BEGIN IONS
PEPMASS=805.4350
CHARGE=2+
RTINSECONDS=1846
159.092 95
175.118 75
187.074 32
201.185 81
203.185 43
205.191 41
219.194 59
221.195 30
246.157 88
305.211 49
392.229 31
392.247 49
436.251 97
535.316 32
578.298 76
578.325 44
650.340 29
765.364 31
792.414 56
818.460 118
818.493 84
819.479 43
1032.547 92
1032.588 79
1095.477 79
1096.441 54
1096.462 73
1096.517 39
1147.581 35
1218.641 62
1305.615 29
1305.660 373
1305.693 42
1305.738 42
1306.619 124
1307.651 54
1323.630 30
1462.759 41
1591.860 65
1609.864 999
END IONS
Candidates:
* (+304.21)-SADVDSVVSGTLR: 0.90
Calculated monoisotopic mass: 1608.8626 Da; Mass error: -4.4 ppm; Backbone bonds with an ion: 5 of 12; Organism: Felis catus; Precursor neutral mass: 1608.855 Da
Fragment ions: 175.118 y_1; 305.211 whole tag; 392.247 b_1; 578.298 b_3; 792.414 b_5; 818.460 y_8; 1032.588 y_10; 1147.581 y_11; 1218.641 y_12; 1609.864 parent

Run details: The biological material was derived from Felis catus. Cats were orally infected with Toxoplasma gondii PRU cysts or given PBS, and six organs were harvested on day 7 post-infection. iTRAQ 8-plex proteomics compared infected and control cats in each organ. The digest was prepared with trypsin. Mass spectrometer: TripleTOF 5600.